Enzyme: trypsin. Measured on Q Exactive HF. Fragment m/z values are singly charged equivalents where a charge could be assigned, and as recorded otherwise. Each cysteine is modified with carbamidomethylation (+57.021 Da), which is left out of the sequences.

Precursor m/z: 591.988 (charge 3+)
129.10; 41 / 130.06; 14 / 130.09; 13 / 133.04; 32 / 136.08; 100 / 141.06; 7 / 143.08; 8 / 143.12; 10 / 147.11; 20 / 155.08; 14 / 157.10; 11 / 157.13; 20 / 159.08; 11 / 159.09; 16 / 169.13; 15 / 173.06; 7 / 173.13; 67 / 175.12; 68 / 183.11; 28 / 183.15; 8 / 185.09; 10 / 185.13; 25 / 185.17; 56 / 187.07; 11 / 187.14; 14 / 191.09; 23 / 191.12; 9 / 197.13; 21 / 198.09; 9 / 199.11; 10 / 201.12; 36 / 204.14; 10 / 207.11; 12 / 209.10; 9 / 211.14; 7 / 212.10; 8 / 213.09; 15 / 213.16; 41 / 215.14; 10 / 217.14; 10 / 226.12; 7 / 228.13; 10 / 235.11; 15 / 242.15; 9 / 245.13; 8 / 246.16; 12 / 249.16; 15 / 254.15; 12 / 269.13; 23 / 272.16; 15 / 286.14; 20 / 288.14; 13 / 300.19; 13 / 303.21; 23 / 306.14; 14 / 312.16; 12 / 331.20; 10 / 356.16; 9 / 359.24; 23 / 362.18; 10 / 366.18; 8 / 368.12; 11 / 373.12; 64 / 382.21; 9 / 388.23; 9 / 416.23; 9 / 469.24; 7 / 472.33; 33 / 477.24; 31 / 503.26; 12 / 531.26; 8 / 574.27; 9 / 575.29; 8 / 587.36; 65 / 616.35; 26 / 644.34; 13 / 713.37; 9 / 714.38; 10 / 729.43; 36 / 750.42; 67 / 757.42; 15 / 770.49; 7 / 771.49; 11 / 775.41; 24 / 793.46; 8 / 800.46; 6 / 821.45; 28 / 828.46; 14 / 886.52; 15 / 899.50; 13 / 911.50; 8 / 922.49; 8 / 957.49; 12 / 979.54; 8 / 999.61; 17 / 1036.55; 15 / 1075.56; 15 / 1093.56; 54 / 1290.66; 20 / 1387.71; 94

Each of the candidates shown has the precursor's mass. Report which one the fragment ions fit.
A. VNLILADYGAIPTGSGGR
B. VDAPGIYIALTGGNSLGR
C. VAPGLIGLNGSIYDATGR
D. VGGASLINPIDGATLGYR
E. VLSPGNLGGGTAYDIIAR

E, sequence VLSPGNLGGGTAYDIIAR.

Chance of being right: 0.99
Identified fragments: 136.08: immonium Y | 175.12: y1+ | 185.17: a2+ | 213.16: b2+ | 228.13: int LGG | 246.16: y2+ | 269.13: int PGN | 300.19: b3+ | 356.16: int SPGN | 359.24: y3+ | 382.21: int PGNL | 472.33: y4+ | 587.36: y5+ | 750.42: y6+ | 821.45: y7+ | 922.49: y8+ | 979.54: y9+ | 1036.55: y10+ | 1075.56: y11-H2O+ | 1093.56: y11+